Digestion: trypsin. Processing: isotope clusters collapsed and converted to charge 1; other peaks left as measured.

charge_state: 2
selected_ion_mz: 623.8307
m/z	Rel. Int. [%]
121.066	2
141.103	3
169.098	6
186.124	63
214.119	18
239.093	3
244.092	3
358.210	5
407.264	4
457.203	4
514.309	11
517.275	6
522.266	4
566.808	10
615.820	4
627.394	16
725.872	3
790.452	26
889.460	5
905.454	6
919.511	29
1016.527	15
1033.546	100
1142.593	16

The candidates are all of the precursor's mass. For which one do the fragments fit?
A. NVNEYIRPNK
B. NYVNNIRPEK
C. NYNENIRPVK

Choice A (NVNEYIRPNK). The b and y ions that match come to 11 for A, 1 for B and 1 for C.

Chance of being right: 99%
Peaks accounted for: [(358.210, "y3"), (514.309, "y4"), (627.394, "y5"), (790.452, "y6"), (919.511, "y7"), (1033.546, "y8"), (517.275, "y8²⁺"), (566.808, "y9²⁺"), (214.119, "b2"), (457.203, "b4"), (889.460, "b7"), (1016.527, "y8-NH3"), (186.124, "a2"), (244.092, "internal NE")]